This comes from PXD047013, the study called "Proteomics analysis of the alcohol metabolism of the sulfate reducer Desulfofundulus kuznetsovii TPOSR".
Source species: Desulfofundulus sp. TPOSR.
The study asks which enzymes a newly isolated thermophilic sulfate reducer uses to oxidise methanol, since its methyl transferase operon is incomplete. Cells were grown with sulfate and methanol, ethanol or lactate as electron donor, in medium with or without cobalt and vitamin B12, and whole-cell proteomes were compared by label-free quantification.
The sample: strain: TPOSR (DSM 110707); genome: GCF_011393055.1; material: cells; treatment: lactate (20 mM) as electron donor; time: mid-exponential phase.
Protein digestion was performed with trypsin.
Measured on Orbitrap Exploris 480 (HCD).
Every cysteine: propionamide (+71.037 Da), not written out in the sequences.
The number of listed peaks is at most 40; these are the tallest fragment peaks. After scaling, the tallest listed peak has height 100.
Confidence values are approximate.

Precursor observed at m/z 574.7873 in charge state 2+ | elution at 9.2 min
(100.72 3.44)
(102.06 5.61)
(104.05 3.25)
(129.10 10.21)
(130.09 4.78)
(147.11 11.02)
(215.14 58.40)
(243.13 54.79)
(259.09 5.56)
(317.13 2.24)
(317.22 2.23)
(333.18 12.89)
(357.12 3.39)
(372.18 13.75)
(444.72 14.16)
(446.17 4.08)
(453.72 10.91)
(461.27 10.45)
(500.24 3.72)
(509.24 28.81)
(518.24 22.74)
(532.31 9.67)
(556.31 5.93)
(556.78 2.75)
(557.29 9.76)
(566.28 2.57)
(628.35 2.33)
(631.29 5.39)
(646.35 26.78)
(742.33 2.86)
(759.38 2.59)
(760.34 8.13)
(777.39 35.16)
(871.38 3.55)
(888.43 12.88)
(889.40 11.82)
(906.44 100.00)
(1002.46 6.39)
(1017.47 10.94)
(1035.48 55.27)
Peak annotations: [(906.44, "y8"), (215.14, "a2"), (1035.48, "y9"), (243.13, "b2"), (777.39, "y7"), (509.24, "y9-H2O 2+"), (646.35, "y6"), (518.24, "y9 2+"), (444.72, "y8-H2O 2+"), (372.18, "b3"), (333.18, "y3"), (888.43, "y8-H2O"), (889.40, "y8-NH3"), (147.11, "y1"), (1017.47, "y9-H2O"), (453.72, "y8 2+"), (461.27, "y4"), (129.10, "y1-H2O"), (532.31, "y5"), (1002.46, "b9"), (102.06, "immonium E"), (259.09, "internal EE"), (130.09, "y1-NH3"), (446.17, "internal EMNA"), (104.05, "immonium M"), (566.28, "prec-NH3 2+"), (628.35, "y6-H2O"), (317.13, "internal MNA")]
Matches:
1) IEEMNAKGEK (99%)
Modified residues: none | Elemental formula: C47H81N13O18S | Precursor error: +5.0 ppm | Matched intensity: 91% | Cleavages seen: 8 of 9 | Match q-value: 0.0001